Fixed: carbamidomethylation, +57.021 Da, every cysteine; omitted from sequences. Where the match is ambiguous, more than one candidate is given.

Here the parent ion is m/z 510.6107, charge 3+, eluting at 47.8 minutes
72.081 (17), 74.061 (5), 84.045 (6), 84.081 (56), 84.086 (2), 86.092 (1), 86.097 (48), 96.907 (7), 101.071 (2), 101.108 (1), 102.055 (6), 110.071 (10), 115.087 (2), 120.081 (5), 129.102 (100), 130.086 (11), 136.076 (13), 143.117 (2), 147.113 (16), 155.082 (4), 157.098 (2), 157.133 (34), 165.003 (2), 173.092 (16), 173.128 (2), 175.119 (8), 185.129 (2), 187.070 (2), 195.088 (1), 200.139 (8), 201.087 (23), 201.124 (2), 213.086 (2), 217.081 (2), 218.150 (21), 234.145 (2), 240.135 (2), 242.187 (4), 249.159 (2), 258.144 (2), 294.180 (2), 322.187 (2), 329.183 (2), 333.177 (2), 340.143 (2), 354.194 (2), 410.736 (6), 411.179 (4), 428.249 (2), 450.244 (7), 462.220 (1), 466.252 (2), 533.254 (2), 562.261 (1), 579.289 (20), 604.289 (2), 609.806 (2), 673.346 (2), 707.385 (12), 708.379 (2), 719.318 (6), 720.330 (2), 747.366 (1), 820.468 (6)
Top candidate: AIKEAVAKDAAEDAK
Conf.: confident
PTMs: none; Monoisotopic mass: 1528.8097 Da; Error: +0.4 ppm; Share of listed intensity explained: 65%; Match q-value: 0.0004; Order not shown by the fragments: A1-I2, K3-K8
Assignments:
immonium V 72.081
y1++ 74.061
immonium E-H2O 84.045
immonium K-NH3 84.081
immonium L/I 86.097
immonium K 101.108
immonium E 102.055
y1-H2O 129.102
y1-NH3 130.086
y1 147.113
a2 157.133
b2 185.129
y2-H2O 200.139
y2-NH3 201.124
y2 218.150
internal-KEA 329.183
y3 333.177
internal-KEAV 428.249
y4 462.220
y5 533.254
y6 604.289
y13++ 673.346
y7 719.318

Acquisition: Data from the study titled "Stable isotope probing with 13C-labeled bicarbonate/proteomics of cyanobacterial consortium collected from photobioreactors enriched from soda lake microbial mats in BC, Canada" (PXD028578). Sample details: organism: cyanobacterial consortium (Candidatus Phormidium alkaliphilum with heterotrophic bacteria); material: cell pellet; treatment: 13C-bicarbonate (2% 13C); setting: stirred photobioreactor, 16:8 h light:dark. The digestion used trypsin. How were the spectra acquired? On Q Exactive, using HCD.